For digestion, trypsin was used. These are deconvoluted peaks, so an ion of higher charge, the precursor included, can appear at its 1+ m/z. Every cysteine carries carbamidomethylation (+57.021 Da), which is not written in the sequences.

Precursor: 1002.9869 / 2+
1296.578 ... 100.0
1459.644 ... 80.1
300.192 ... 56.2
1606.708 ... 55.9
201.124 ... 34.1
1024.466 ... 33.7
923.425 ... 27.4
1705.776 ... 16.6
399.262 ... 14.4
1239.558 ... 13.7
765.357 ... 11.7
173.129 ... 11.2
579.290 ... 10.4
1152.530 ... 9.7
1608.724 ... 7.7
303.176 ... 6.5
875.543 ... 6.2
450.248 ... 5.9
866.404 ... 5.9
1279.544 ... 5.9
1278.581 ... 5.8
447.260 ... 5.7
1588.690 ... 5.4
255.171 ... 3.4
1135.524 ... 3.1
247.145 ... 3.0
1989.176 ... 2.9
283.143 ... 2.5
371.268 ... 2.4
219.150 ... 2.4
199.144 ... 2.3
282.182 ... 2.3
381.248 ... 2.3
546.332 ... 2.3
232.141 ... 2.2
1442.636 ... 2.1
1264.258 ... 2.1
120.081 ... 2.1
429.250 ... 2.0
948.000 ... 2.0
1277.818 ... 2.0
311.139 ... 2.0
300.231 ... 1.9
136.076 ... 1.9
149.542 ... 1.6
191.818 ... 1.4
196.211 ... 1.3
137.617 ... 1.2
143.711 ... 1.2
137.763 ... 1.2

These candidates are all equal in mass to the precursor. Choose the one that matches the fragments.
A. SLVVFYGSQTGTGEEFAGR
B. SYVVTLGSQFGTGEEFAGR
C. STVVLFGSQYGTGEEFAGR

A. b and y ions matched in the spectrum: 18 for A, 7 for B and 7 for C.

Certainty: 99%
Peak annotations: y13 (1296.578), y14 (1459.644), b3 (300.192), y15 (1606.708), b2 (201.124), y10 (1024.466), y9 (923.425), y16 (1705.776), b4 (399.262), y12 (1239.558), y7 (765.357), a2 (173.129), y5 (579.290), y11 (1152.530), y3 (303.176), y4 (450.248), y8 (866.404), y13-NH3 (1279.544), y13-H2O (1278.581), y15-H2O (1588.690), y11-NH3 (1135.524), internal-VF (247.145), internal-FY-CO (283.143), a4 (371.268), internal-VF-CO (219.150), internal-VV (199.144), b3-H2O (282.182), b4-H2O (381.248), b5 (546.332), y2 (232.141), y14-NH3 (1442.636), immonium F (120.081), internal-FY (311.139), immonium Y (136.076)